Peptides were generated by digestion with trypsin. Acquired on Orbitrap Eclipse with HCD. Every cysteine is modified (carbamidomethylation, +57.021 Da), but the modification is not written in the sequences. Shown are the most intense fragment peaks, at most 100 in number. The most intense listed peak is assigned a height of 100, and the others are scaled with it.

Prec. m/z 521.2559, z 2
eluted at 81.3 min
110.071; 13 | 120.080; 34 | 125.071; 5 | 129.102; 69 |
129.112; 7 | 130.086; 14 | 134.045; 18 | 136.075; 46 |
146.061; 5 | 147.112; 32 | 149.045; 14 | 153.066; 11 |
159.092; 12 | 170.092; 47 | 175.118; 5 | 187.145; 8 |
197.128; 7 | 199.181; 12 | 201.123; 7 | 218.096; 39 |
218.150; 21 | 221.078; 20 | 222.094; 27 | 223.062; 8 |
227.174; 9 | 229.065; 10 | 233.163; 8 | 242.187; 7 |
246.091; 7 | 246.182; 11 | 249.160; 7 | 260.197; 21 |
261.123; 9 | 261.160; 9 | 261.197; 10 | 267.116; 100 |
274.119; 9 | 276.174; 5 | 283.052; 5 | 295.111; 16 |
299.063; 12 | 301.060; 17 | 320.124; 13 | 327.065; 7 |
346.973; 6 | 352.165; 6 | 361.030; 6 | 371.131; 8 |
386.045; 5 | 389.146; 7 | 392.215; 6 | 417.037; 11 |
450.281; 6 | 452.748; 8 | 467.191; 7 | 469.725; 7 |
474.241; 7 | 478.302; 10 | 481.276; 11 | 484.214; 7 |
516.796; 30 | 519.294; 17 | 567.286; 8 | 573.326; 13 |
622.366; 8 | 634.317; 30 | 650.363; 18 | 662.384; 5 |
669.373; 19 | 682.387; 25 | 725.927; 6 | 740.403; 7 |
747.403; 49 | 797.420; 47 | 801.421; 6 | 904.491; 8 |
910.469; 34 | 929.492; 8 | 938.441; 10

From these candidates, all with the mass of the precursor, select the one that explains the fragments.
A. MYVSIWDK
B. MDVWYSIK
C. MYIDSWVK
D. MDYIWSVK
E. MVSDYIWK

C

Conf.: 0.99
Matched peaks: 129.10 (y1-H2O), 130.09 (y1-NH3), 136.08 (imm(Y)), 147.11 (y1), 159.09 (imm(W)), 246.18 (y2), 267.12 (a2), 295.11 (b2), 389.15 (int. DSW), 519.29 (y4), 634.32 (y5), 747.40 (y6), 910.47 (y7)